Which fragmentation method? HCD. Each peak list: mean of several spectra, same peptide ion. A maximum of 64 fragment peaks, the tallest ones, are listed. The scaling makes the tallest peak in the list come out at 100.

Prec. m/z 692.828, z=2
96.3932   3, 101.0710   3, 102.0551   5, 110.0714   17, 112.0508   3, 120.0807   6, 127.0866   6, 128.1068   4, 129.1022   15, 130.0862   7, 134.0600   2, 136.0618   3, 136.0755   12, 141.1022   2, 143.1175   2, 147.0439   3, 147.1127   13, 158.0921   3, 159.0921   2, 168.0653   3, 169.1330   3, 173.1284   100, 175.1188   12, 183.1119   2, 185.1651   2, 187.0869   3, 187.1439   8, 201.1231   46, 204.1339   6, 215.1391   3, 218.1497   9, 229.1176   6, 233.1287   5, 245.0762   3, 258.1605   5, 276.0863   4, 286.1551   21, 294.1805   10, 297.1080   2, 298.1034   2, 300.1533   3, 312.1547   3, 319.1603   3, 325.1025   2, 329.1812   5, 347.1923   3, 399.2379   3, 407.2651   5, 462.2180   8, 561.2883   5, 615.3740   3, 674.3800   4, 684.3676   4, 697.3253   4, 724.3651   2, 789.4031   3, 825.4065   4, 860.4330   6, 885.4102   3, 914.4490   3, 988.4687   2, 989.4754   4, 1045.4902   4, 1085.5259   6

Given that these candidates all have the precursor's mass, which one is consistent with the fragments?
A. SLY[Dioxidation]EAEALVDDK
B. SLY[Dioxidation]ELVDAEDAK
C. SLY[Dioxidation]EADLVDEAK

Which one? C, SLY[Dioxidation]EADLVDEAK. For the b and y ions, the match counts are 5 for A, 6 for B and 10 for C.

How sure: 99%
Peak identities:
102.0551 imm E
129.1022 y1-H2O
130.0862 y1-NH3
136.0755 imm Y
147.1127 y1
173.1284 a2
183.1119 b2-H2O
201.1231 b2
218.1497 y2
229.1176 internal DL
245.0762 internal DE
297.1080 internal Y[Dioxidation]E-CO
300.1533 internal ADL
325.1025 internal Y[Dioxidation]E
329.1812 y3-H2O
347.1923 y3
462.2180 y4
561.2883 y5
674.3800 y6
789.4031 y7
860.4330 y8
989.4754 y9